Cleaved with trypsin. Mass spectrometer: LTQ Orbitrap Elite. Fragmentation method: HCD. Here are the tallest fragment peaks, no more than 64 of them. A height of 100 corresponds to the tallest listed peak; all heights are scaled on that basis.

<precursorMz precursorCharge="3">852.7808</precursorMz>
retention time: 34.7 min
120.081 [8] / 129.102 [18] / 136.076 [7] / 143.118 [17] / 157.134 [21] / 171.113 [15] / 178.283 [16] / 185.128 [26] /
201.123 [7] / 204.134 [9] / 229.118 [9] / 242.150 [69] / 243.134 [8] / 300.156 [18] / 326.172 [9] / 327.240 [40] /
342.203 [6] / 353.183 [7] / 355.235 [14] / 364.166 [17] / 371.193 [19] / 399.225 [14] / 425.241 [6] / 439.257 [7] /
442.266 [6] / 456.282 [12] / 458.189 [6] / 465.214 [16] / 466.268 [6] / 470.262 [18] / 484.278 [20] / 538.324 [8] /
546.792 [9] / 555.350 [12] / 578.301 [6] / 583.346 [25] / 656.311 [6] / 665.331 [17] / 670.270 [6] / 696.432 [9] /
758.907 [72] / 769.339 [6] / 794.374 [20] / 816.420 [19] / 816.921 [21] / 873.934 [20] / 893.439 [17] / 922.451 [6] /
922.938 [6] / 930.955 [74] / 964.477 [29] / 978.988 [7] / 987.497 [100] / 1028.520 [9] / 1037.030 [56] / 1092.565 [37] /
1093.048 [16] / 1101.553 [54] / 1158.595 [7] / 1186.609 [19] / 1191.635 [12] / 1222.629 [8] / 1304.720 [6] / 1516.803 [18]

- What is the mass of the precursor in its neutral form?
  By the relation M = (m/z − 1.00728) × 3, M is 2555.321 Da.

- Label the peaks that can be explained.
  y(18)++ 987.497
y(17)++ 930.955
y(14)++ 758.907
b(3) 242.150
y(19)++ 1037.030
y(20)++ 1101.553
a(4) 327.240
y(10) 1092.565
y(9) 964.477
b(2) 185.128
b(6) 583.346
a(2) 157.134
y(15)++ iso1 816.921
y(7) 794.374
y(16)++ 873.934
b(5) 484.278
internal AGLE 371.193
y(15)++ 816.420
y(22)++ 1186.609
internal GLE 300.156
y(14) 1516.803
y(1)-H2O 129.102
internal GL-CO 143.118
y(6) 665.331
y(3) 364.166
y(8) 893.439
y(4) 465.214
y(20)-NH3++ 1093.048
internal GL 171.113
b(4) 355.235
internal GLEV 399.225
a(6) 555.350
a(5) 456.282
y(11) 1191.635
y(19)-NH3++ 1028.520
y(2) 204.134
internal PDL 326.172
y(10)++ 546.792
b(7) 696.432
internal EV 229.118
internal LE 243.134
y(18)-NH3++ 978.988
internal SL 201.123
internal PDLV 425.241
y(12) 1304.720
internal LNDD 458.189
b(5)-H2O 466.268
internal LEV 342.203
y(5) 578.301
y(17)-NH3++ 922.451

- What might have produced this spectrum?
  LAGLEVLNDDPDLVKAVESLTC(+57.02)GK
Conf.: very strong
Other candidates: none

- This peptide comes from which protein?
  Tudor domain-containing protein 7 (Tdrd7, Q8K1H1), residues 567 to 590.